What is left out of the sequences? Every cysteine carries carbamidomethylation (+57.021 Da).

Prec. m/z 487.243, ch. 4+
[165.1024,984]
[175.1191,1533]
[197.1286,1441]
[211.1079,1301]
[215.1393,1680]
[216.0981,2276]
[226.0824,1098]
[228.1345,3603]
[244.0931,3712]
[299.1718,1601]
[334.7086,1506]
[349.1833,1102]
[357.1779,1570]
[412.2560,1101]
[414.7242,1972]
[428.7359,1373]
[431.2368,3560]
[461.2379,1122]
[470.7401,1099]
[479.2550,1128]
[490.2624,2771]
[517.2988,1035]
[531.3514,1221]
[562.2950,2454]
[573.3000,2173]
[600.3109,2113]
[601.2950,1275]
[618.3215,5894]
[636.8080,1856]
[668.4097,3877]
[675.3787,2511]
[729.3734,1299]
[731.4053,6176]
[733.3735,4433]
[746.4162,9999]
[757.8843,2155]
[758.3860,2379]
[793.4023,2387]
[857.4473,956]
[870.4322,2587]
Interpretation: ISCAGPQTYKEHLEGQK
Certainty: 90%
Modifications: only the fixed ones; Elemental formula: C83H132N24O28S; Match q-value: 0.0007; Protein match: Zinc finger RNA-binding protein (Zfr, A0A9J7JD48); Taxon: Cricetulus griseus; Residues whose order the peaks leave open: I1-C3, P6-L13, E14-K17
Fragment ions:
[165.1024,984] unassigned
[175.1191,1533] unassigned
[197.1286,1441] unassigned
[211.1079,1301] unassigned
[215.1393,1680] unassigned
[216.0981,2276] unassigned
[226.0824,1098] unassigned
[228.1345,3603] unassigned
[244.0931,3712] unassigned
[299.1718,1601] unassigned
[334.7086,1506] unassigned
[349.1833,1102] unassigned
[357.1779,1570] unassigned
[412.2560,1101] unassigned
[414.7242,1972] unassigned
[428.7359,1373] unassigned
[431.2368,3560] unassigned
[461.2379,1122] y4
[470.7401,1099] unassigned
[479.2550,1128] unassigned
[490.2624,2771] unassigned
[517.2988,1035] unassigned
[531.3514,1221] unassigned
[562.2950,2454] unassigned
[573.3000,2173] unassigned
[600.3109,2113] unassigned
[601.2950,1275] unassigned
[618.3215,5894] unassigned
[636.8080,1856] unassigned
[668.4097,3877] unassigned
[675.3787,2511] unassigned
[729.3734,1299] y12^2
[731.4053,6176] unassigned
[733.3735,4433] unassigned
[746.4162,9999] unassigned
[757.8843,2155] y13^2
[758.3860,2379] y13^2 13C
[793.4023,2387] y14^2
[857.4473,956] unassigned
[870.4322,2587] unassigned
Probable co-eluting peptide: VQAINVSSR [z=2] - y1 175.1191, b2 228.1345, b3 299.1718, y3 349.1833, b4 412.2560, y5 562.2950, y6 675.3787, y7 746.4162

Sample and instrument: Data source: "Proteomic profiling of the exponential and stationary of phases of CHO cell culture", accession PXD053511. The sample material stems from Cricetulus griseus. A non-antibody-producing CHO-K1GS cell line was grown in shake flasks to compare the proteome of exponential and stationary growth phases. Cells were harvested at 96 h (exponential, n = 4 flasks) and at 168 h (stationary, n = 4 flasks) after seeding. Recorded for this sample: strain: CHO-K1GS (non-antibody producing); material: cell pellet; medium: CD FortiCHO with 4 mM L-glutamine; treatment: cycloheximide before harvest; dose: 100 µg/ml for 5 min; time: 96 h (exponential phase). Digestion of the proteins employed trypsin. The instrument was Orbitrap Eclipse, and the fragmentation method was HCD.